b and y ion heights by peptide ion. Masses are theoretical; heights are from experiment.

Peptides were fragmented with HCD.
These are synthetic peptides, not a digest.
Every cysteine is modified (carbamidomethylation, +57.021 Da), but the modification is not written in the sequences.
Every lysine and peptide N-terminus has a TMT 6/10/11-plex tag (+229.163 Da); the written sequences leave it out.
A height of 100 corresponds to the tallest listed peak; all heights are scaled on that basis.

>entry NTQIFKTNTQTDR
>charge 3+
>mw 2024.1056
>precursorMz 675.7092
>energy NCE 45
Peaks
1339.717,4%(y_9) 926.004,3%(b_12^2+) 835.390,11%(y_7) 833.472,14%(b_5) 734.343,9%(y_6) 703.414,3%(b_8^2+) 686.403,25%(b_4) 670.362,4%(y_9^2+) 646.392,5%(b_7^2+) 620.300,7%(y_5)
595.869,8%(b_6^2+) 573.319,59%(b_3) 519.252,5%(y_4) 445.261,28%(b_2) 391.194,7%(y_3) 344.213,41%(b_1) 290.146,10%(y_2) 175.119,100%(y_1)
END

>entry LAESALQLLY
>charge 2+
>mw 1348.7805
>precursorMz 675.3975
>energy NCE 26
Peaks
1168.714,2%(b_9) 1055.630,47%(b_8) 942.546,100%(b_7) 814.487,33%(b_6) 701.403,74%(b_5) 630.366,5%(b_4) 543.334,3%(b_3) 536.308,2%(y_4) 414.291,1%(b_2) 408.249,27%(y_3)
295.165,15%(y_2) 182.081,3%(y_1)
END

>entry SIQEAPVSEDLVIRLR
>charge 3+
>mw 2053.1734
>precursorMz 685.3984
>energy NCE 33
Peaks
1296.763,2%(y_11) 1285.647,9%(b_10) 1170.620,2%(b_9) 1100.642,3%(y_9) 1041.578,2%(b_8) 954.546,5%(b_7) 940.538,10%(b_15^2+) 883.996,12%(b_14^2+) 869.497,6%(y_15^2+) 855.477,2%(b_6)
812.954,8%(y_14^2+) 769.541,6%(y_6) 758.425,49%(b_5) 748.925,4%(y_13^2+) 687.387,38%(b_4) 684.404,28%(y_12^2+) 656.457,7%(y_5) 648.885,18%(y_11^2+) 600.359,1%(y_10^2+) 558.345,13%(b_3)
550.825,7%(y_9^2+) 444.304,3%(y_3) 442.787,23%(y_7^2+) 430.286,12%(b_2) 385.274,100%(y_6^2+) 328.732,3%(y_5^2+) 317.202,9%(b_1) 288.203,5%(y_2) 279.198,2%(y_4^2+) 222.656,1%(y_3^2+)
175.119,29%(y_1)
END

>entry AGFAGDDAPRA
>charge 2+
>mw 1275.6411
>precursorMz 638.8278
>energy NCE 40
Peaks
976.448,6%(y_10) 934.447,7%(b_8) 919.427,1%(y_9) 863.410,42%(b_7) 772.358,3%(y_8) 748.383,21%(b_6) 701.321,4%(y_7) 644.300,2%(y_6) 633.356,7%(b_5) 594.304,2%(b_10^2+)
576.334,12%(b_4) 529.273,36%(y_5) 505.297,20%(b_3) 414.246,100%(y_4) 358.229,15%(b_2) 343.209,45%(y_3) 301.207,17%(b_1) 246.156,3%(y_2)
END

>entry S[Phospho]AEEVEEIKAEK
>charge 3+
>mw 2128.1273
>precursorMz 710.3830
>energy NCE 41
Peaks
1304.783,3%(y_7) 933.613,9%(y_4) 825.359,3%(b_5) 726.291,8%(b_4) 702.429,4%(y_8^2+) 652.895,9%(y_7^2+) 597.248,6%(b_3) 588.374,6%(y_6^2+) 576.355,55%(y_3) 523.852,14%(y_5^2+)
505.318,30%(y_2) 467.310,11%(y_4^2+) 397.169,20%(b_1) 376.276,100%(y_1)
END

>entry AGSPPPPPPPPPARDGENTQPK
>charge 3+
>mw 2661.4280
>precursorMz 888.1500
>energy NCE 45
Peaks
1829.971,3%(y_15) 1732.918,3%(y_14) 1635.865,4%(y_13) 1538.812,5%(y_12) 1441.760,2%(y_11) 1117.569,3%(y_8) 1002.542,5%(y_7) 915.489,6%(y_15^2+) 866.963,13%(y_14^2+) 818.436,14%(y_13^2+)
816.478,3%(y_5) 769.910,10%(y_12^2+) 721.383,3%(y_11^2+) 702.435,2%(y_4) 639.366,2%(b_5) 601.387,2%(y_3) 542.314,8%(b_4) 473.328,45%(y_2) 445.261,100%(b_3) 376.276,8%(y_1)
358.229,33%(b_2) 301.207,20%(b_1)
END

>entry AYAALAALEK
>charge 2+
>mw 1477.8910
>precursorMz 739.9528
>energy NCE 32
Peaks
1178.698,43%(y_9) 1103.630,25%(b_9) 1015.635,22%(y_8) 974.587,27%(b_8) 944.598,32%(y_7) 873.561,27%(y_6) 861.503,43%(b_7) 790.466,51%(b_6) 760.477,59%(y_5) 719.429,53%(b_5)
689.440,42%(y_4) 618.402,27%(y_3) 606.345,53%(b_4) 535.308,43%(b_3) 505.318,32%(y_2) 464.271,36%(b_2) 376.276,100%(y_1) 301.207,54%(b_1)
END

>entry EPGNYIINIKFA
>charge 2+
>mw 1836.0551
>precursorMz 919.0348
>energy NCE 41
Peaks
1478.857,4%(y_11) 1130.604,12%(b_8) 1047.676,5%(y_7) 1016.561,6%(b_7) 934.592,14%(y_6) 903.477,22%(b_6) 821.508,20%(y_5) 800.977,4%(b_10^2+) 790.393,34%(b_5) 707.465,12%(y_4)
627.330,25%(b_4) 594.381,33%(y_3) 513.287,6%(b_3) 456.266,6%(b_2) 359.213,100%(b_1)
END

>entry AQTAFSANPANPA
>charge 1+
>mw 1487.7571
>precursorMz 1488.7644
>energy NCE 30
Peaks
1302.664,33%(b_11) 1188.621,19%(b_10) 1020.531,100%(b_8) 906.488,36%(b_7) 835.451,35%(b_6) 748.419,36%(b_5) 601.351,24%(b_4) 530.314,14%(b_3) 469.241,7%(y_5) 429.266,13%(b_2)
301.207,7%(b_1)
END

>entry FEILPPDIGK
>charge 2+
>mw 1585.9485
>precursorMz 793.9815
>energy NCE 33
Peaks
1211.687,3%(b_9) 1210.724,3%(y_9) 1154.666,2%(b_8) 1081.682,4%(y_8) 1041.582,8%(b_7) 968.598,14%(y_7) 855.514,100%(y_6) 829.502,2%(b_5) 758.461,12%(y_5) 732.449,82%(b_4)
661.408,5%(y_4) 619.365,49%(b_3) 546.381,25%(y_3) 506.281,30%(b_2) 433.297,10%(y_2) 428.260,7%(y_6^2+) 377.239,13%(b_1) 376.276,4%(y_1)
END

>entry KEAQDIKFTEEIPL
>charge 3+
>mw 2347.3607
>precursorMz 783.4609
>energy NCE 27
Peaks
1060.614,72%(b_12^2+) 1030.593,2%(b_5) 1004.072,53%(b_11^2+) 939.551,4%(b_10^2+) 875.029,2%(b_9^2+) 824.505,2%(b_8^2+) 750.971,4%(b_7^2+) 515.800,9%(b_5^2+) 358.739,2%(b_2^2+) 342.239,4%(y_3)
229.155,100%(y_2)
END

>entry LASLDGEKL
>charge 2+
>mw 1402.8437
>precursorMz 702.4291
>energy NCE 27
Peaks
1061.604,24%(y_8) 990.567,16%(y_7) 915.498,13%(b_7) 903.535,6%(y_6) 790.451,14%(y_5) 786.456,3%(b_6) 729.434,96%(b_5) 675.424,100%(y_4) 636.882,46%(b_8^2+) 618.402,2%(y_3)
614.407,15%(b_4) 501.323,15%(b_3) 489.360,28%(y_2) 414.291,33%(b_2) 343.254,50%(b_1)
END

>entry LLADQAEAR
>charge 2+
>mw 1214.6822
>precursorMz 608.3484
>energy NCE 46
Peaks
970.541,1%(b_7) 873.442,7%(y_8) 841.498,6%(b_6) 770.461,21%(b_5) 760.358,6%(y_7) 689.321,5%(y_6) 642.402,73%(b_4) 574.294,51%(y_5) 527.375,35%(b_3) 456.338,50%(b_2)
446.236,8%(y_4) 375.199,6%(y_3) 343.254,74%(b_1) 246.156,100%(y_2) 175.119,90%(y_1)
END